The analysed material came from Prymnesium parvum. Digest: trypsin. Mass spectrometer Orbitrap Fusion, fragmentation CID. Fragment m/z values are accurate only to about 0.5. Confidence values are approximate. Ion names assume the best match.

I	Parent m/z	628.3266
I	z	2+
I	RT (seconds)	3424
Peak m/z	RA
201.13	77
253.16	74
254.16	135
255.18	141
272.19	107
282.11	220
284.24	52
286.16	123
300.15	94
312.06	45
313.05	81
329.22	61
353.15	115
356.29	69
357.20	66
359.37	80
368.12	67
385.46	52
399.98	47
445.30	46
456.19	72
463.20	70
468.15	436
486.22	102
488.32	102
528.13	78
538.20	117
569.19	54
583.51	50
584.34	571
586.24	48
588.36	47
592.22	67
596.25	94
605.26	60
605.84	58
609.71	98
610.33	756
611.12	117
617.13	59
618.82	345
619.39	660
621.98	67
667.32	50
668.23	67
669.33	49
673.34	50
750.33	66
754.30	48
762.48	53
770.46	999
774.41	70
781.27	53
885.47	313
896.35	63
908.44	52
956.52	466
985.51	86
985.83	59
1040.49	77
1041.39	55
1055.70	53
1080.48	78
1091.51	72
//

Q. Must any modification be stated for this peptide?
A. No, nothing to report.

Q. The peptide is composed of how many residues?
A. Number of residues: 12.

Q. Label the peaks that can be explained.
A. y7 at 770.46, prec-H2O²⁺ at 619.39, y9 at 956.52, b5-H2O at 468.15, y8 at 885.47, b3-H2O at 282.11, b4-H2O at 353.15, a3 at 272.19, y4 at 488.32, b5 at 486.22, b3 at 300.15, b2 at 201.13, b11-H2O at 1091.51, y3-NH3 at 356.29, b8-H2O at 750.33, y10 at 1055.70, y6 at 673.34

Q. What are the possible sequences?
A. EAVADPNADLIK - 99%